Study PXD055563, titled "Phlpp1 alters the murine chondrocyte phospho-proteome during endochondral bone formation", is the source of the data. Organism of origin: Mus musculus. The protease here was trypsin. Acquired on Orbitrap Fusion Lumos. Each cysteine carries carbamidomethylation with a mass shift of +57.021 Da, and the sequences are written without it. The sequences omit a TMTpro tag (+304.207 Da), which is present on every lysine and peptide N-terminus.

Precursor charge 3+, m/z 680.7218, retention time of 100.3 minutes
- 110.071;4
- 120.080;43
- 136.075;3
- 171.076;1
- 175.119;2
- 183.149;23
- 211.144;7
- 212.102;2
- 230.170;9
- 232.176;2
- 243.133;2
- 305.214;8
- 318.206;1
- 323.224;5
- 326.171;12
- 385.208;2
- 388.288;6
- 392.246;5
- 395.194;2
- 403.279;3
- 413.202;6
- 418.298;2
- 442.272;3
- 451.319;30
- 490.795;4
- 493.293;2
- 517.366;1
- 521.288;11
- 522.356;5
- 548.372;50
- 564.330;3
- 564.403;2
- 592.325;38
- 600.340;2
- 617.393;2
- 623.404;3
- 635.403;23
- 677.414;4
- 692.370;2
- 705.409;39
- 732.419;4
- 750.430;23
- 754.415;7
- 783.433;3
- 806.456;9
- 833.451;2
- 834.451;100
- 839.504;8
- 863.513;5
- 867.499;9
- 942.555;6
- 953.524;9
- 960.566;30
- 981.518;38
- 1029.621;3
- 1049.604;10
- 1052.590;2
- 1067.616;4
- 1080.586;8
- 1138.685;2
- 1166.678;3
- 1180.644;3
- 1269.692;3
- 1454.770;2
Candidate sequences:
- SEALEFVPIDSPK (high, 99%)
PTMs: only the fixed ones
Elemental formula: C81[13C]14H152N16[15N]4O28
Theoretical neutral mass: 2039.1436 Da
Mass error: -0.0 ppm
Share of listed intensity explained: 81%
Protein match: Lysine-rich nucleolar protein 1 (Knop1, Q9Z2Q2)
Protein positions: 251-263
Observed mass: 2039.144 Da
Order not shown by the fragments: none
Fragment assignments:
120.080	imm. F
183.149	internal PI-CO
211.144	internal PI
243.133	internal LE
305.214	cleaved tag
318.206	y3++
326.171	internal PID
392.246	b1+
413.202	internal PIDS
451.319	y1+
493.293	a2+
521.288	b2+
548.372	y2+
564.330	a3+
592.325	b3+
617.393	y3-H2O+
635.403	y3+
677.414	a4+
705.409	b4+
732.419	y4-H2O+
750.430	y4+
806.456	a5+
834.451	b5+
863.513	y5+
942.555	y6-H2O+
953.524	a6+
960.566	y6+
981.518	b6+
1052.590	a7+
1080.586	b7+